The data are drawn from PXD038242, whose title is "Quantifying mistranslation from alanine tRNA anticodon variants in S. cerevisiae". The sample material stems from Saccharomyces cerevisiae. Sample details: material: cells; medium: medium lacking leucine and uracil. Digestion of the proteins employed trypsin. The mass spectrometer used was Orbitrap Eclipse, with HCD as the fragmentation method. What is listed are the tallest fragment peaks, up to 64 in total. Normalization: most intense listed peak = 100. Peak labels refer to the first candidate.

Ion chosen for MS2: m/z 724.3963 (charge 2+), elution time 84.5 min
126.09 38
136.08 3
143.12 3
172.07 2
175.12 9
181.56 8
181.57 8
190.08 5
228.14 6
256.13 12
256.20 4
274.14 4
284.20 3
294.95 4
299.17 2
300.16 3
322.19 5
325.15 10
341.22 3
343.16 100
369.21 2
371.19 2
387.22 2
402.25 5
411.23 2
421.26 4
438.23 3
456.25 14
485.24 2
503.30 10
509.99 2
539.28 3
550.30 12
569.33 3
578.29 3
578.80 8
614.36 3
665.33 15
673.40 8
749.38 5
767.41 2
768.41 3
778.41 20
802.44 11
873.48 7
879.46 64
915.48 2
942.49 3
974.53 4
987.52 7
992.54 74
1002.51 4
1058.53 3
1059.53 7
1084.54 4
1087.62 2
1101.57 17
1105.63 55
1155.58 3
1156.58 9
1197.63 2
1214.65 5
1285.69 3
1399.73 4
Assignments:
175.12 y1 +R
322.19 y2 +F
421.26 y3 +V
550.30 y4 +E
665.33 y5 +D
778.41 y6 +L
879.46 y7 +T
992.54 y8 +L
1105.63 y9 +L
343.16 b3 +DGK(+42.01)
456.25 b4 +L
569.33 b5 +L
974.53 y8-H2O
1087.62 y9-H2O
325.15 b3-H2O
438.23 b4-H2O
228.14 internal GK(+42.01)
256.20 internal K(+42.01)L-CO
284.20 internal K(+42.01)L
341.22 internal GK(+42.01)L
126.09 imm. K(ac)-NH3
143.12 imm. K(ac)
Peptide: DGK(+42.01)LLTLDEVFR
Confidence in the match: 99%
Mods: acetylation on K3; Molecular formula: C65H106N16O21; Error: +4.3 ppm; Explained intensity: 69%; Cleavages seen: 9 of 11; Protein: AMP deaminase (AMD1, P15274); Protein's organism: Saccharomyces cerevisiae; Neutral mass: 1446.778 Da; Stretches of unproven order: D1-K3